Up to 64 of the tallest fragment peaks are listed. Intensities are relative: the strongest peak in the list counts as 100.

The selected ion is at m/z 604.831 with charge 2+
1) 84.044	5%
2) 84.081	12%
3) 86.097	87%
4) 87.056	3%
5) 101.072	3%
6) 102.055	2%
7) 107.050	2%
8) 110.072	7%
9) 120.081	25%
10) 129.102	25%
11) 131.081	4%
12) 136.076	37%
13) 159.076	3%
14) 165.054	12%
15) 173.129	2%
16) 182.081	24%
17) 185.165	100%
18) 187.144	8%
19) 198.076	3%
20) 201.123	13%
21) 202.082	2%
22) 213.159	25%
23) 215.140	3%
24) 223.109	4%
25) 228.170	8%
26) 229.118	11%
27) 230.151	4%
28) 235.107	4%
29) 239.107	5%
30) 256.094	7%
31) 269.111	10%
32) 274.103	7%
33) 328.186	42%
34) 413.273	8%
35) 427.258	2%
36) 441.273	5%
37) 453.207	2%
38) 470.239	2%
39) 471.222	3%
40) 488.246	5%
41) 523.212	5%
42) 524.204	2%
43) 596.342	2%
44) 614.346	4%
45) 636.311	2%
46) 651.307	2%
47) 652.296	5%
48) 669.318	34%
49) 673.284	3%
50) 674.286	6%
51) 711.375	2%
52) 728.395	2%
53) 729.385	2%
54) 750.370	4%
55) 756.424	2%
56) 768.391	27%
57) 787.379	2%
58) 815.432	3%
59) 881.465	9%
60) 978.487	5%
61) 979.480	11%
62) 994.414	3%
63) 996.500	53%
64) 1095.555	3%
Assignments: immonium K-NH3 at 84.08; immonium L/I at 86.10; immonium N at 87.06; int(GT-CO) at 131.08; immonium Y at 136.08; int(GT) at 159.08; y1 at 182.08; a2 at 185.17; int(DI-CO) at 201.12; int(NS) at 202.08; b2 at 213.16; int(VK) at 228.17; int(DI) at 229.12; y2 at 269.11; b3 at 328.19; a4 at 413.27; b4 at 441.27; y5-H2O at 523.21; y5-NH3 at 524.20; y6-H2O at 651.31; y6-NH3 at 652.30; y6 at 669.32; y7-H2O at 750.37; y7 at 768.39; y8 at 881.47; y9-H2O at 978.49; y9-NH3 at 979.48; y9 at 996.50; y10 at 1095.56
Putative peptide: LVDIVKGTNSY
Reliability: 99%
Alternatives: -
Calculated monoisotopic mass: 1207.6449 Da | Matched intensity: 76% | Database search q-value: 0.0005 | Protein match: Poly [ADP-ribose] polymerase 1 (PARP1, P09874) | Position in protein: 559-569 | Order taken from the database: K6-N9

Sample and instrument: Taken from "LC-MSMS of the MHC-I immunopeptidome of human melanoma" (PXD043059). Species sampled: Homo sapiens. Sample conditions: extract: MHC class I immunoprecipitated peptides. Keep in mind that nobody digested this sample with a protease before measuring it. These spectra were measured on orbitrap.